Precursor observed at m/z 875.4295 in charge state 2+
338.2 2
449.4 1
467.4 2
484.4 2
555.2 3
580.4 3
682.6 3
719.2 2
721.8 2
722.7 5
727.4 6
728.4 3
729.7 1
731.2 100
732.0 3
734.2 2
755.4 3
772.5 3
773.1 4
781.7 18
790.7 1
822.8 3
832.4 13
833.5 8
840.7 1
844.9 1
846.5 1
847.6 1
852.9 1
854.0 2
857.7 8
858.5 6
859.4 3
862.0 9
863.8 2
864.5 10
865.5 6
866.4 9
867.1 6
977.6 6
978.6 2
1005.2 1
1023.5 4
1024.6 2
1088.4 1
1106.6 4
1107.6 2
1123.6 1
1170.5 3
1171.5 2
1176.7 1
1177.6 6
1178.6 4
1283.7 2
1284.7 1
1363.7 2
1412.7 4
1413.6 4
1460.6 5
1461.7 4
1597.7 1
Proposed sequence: GMTPGEAEIHFLENAK[+6.0201]
Probability: 0.99
Competing matches: none found
PTMs: a heavy SILAC label on K16
Monoisotopic mass: 1748.8499 Da
Precursor mass error: -3.1 ppm
Source protein: Band 4.1-like protein 1 (Epb41l1, Q9Z2H5)
Protein's organism: Mus musculus
Order not shown by the fragments: G1-M2, G5-E6, N14-A15
Peak assignments: 731.2 is y(13) 2+ | 781.7 is y(14) 2+ | 864.5 is y(7) | 866.4 is p-H2O 2+ | 977.6 is y(8) | 1177.6 is y(10) | 727.4 is y(6) | 865.5 is y(7) iso1 | 1460.6 is y(13) | 1106.6 is y(9) | 1461.7 is y(13) iso1 | 1413.6 is b(13) iso1 | 1412.7 is b(13) | 1023.5 is b(10) | 1178.6 is y(10) iso1 | 1170.5 is b(11) | 682.6 is y(12) 2+ | 772.5 is y(14)-H2O 2+ | 580.4 is y(5) | 555.2 is b(6)-H2O | 755.4 is b(8)-H2O | 728.4 is y(6) iso1 | 978.6 is y(8) iso1 | 1283.7 is b(12) | 1107.6 is y(9) iso1 | 338.2 is y(3) | 721.8 is y(13)-H2O 2+ | 467.4 is y(4) | 1024.6 is b(10) iso1 | 1171.5 is b(11) iso1 | 1284.7 is b(12) iso1 | 1597.7 is b(15)

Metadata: Sampled organism(s): Mus musculus. The sample: strain: TtT/GF; material: cultured cells; silac mix: vehicle (light) and TGFβ (heavy); fraction: fraction 5. Protease used: trypsin. Recorded on LTQ Orbitrap. Low-resolution MS/MS; allow 0.5 m/z on fragment masses.